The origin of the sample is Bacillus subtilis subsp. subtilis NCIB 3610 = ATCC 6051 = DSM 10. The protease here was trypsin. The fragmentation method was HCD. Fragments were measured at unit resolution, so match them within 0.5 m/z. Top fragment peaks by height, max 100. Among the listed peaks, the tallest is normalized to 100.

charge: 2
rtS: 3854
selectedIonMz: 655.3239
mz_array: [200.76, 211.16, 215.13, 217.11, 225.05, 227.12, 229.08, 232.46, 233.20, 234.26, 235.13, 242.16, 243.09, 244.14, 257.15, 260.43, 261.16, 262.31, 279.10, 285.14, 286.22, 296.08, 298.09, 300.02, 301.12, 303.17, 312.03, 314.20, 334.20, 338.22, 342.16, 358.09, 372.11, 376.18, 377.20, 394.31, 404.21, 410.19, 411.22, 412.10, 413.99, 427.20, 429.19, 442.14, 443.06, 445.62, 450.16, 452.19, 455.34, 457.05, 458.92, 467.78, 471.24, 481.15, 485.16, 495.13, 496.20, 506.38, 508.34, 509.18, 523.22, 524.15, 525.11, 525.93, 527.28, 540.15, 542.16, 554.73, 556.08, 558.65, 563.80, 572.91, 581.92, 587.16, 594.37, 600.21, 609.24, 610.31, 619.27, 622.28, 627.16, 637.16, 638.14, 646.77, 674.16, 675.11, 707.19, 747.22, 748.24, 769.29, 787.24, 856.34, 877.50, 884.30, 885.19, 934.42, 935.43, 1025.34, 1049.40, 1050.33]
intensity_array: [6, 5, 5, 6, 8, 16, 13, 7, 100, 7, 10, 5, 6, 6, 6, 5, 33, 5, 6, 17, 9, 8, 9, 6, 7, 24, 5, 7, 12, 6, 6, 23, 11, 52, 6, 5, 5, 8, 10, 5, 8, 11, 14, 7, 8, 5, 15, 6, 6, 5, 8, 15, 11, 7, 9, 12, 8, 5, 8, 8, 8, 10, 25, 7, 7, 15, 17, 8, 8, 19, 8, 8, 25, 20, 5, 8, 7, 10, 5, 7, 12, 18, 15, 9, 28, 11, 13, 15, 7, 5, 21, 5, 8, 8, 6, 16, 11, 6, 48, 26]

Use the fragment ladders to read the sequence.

Precursor: m/z 655.3239; charge: 2+; neutral mass: 1308.633 Da.

y ions, from the C-terminus, starting at water plus a proton (19.018):
y2 303.17: +284.15 = maybe F + H, or H + M(+15.99), or K/Q + R; order not shown
y3 450.16: +146.99 = F
y4 587.16: +137.00 = H
y5 674.16: +87.00 = S
y6 787.24: +113.08 = L/I
y7 934.42: +147.18 = F
y8 1049.40: +114.98 = D
From the final y ion to the full peptide (MH+): 260.24 = maybe E + M, or F + L/I, or L/I + M(+15.99), or P + Y; order not shown

b series (read from the N-terminus; start 1.007, a proton):
b2 261.16: +260.15 = maybe E + M, or F + L/I, or L/I + M(+15.99), or P + Y; order not shown
b3 376.18: +115.02 = D
b4 523.22: +147.04 = F

From these steps alone: <260.15>DFLSHF<284.15>. Leu and Ile weigh the same, so both are written L.

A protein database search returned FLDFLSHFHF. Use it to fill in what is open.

Gap 260.15 -> FL (260.152)
Gap 284.15 -> HF (284.127)
Calculated mass 1308.629 Da; observed 1308.633 Da.

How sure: 99%
Explained peaks: a2 = 233.20 | b2-H2O = 243.09 | b2 = 261.16 | y2-H2O = 285.14 | y2 = 303.17 | b3-H2O = 358.09 | b3 = 376.18 | b3 iso1 = 377.20 | y3 = 450.16 | y7 2+ = 467.78 | a4 = 495.13 | b4 = 523.22 | y9 2+ = 581.92 | y4 = 587.16 | y5 = 674.16 | y5 iso1 = 675.11 | y6-H2O = 769.29 | y6 = 787.24 | y7 = 934.42 | y7 iso1 = 935.43 | y8 = 1049.40 | y8 iso1 = 1050.33